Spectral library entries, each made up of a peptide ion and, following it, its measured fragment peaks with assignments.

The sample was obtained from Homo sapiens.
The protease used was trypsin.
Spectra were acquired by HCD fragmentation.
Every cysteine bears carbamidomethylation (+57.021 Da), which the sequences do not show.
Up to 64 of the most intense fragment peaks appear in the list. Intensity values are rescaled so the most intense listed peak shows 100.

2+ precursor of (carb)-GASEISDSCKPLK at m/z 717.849
(101.0351,6%) (b1+), (110.0718,9%), (129.1024,17%) (y1-H2O+)
(130.0865,8%) (y1-NH3+), (133.0434,3%) (immonium C(cam)), (144.0768,3%) (a2+)
(147.1132,14%) (y1+), (171.0766,5%), (172.0717,19%) (b2+)
(187.1447,6%), (189.0876,7%) (SE-CO internal), (198.0880,8%)
(199.0715,22%) (SE-H2O internal), (211.1447,3%) (PL internal), (216.0982,5%)
(217.0822,15%) (SE internal), (228.0984,9%), (231.1094,3%) (a3+)
(241.0932,38%) (b3-H2O+), (246.1081,13%), (246.1808,5%)
(259.1031,14%) (b3+), (289.1326,6%) (CK internal), (327.1305,8%)
(341.1821,6%), (345.1413,6%), (357.2496,30%) (y3+)
(370.1359,53%) (b4-H2O+), (388.1461,29%) (b4+), (412.2183,6%)
(432.1189,3%), (450.1305,6%) (SDSC internal), (485.3453,6%) (y4+)
(501.2303,9%) (b5+), (524.2788,8%) (y9++), (578.2211,3%)
(595.2890,6%), (632.3151,9%) (y11++), (645.3674,6%) (y5+)
(667.8318,6%) (y12++), (681.3175,3%), (687.3459,7%)
(696.3472,16%), (699.7507,3%), (701.9775,3%)
(706.3699,5%), (706.5690,3%), (709.3344,13%) (precursor-NH3++)
(714.9742,6%), (715.1744,5%), (715.7589,7%)
(732.4111,20%) (y6+), (776.3675,3%), (788.3488,3%)
(811.8869,6%), (818.4012,5%), (847.4362,18%) (y7+)
(916.4536,7%) (y8-H2O+), (917.4268,3%) (y8-NH3+), (933.4483,15%)
(934.4644,100%) (y8+), (1033.5065,5%), (1047.5480,39%) (y9+)
(1176.5846,10%) (y10+)
Conf.: 0.99

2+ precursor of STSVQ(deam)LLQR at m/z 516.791
(116.0719,21%), (120.0821,5%), (129.1035,6%)
(136.0769,2%), (141.1034,6%), (143.0828,22%)
(147.1143,3%), (158.0939,3%) (y1-NH3+), (159.1142,23%) (SV-CO internal)
(161.0936,32%) (a2+), (169.0986,3%) (SV-H2O internal), (171.0779,18%) (b2-H2O+)
(175.1205,36%) (y1+), (186.1251,4%), (187.1095,11%) (SV internal)
(189.0886,31%) (b2+), (199.1823,6%) (LL-CO internal), (201.1263,3%) (VQ(deam)-CO internal)
(213.0888,2%), (215.1406,5%), (227.1774,3%) (LL internal)
(229.1209,3%) (VQ(deam) internal), (230.1162,3%), (240.0999,15%)
(242.1525,2%) (LQ internal), (252.1372,3%), (258.1108,37%) (b3-H2O+)
(270.1839,2%), (273.1231,3%), (276.1214,5%) (b3+)
(286.1535,7%) (y2-NH3+), (288.2059,7%), (298.1421,4%) (SVQ(deam)-H2O internal)
(303.1806,19%) (y2+), (311.1734,4%), (312.1583,3%)
(316.1526,7%) (SVQ(deam) internal), (329.1839,4%), (339.1711,3%)
(342.2057,2%) (VQ(deam)L internal), (357.1795,10%) (b4-H2O+), (399.2385,3%) (y3-NH3+)
(413.7451,4%) (y7-H2O++), (416.2648,31%) (y3+), (429.2390,3%) (SVQ(deam)L internal)
(473.3244,3%), (499.2908,5%), (506.7986,4%)
(507.7891,6%) (precursor-H2O++), (529.3508,50%) (y4+), (581.2994,3%)
(588.3525,5%), (640.3853,8%), (641.3775,6%)
(643.3935,3%), (658.3940,100%) (y5+), (701.4367,3%)
(757.4628,34%) (y6+), (761.3594,3%), (771.4577,3%)
(788.4223,2%), (804.4485,5%), (826.4866,4%) (y7-H2O+)
(844.4952,97%) (y7+)
Conf.: 0.99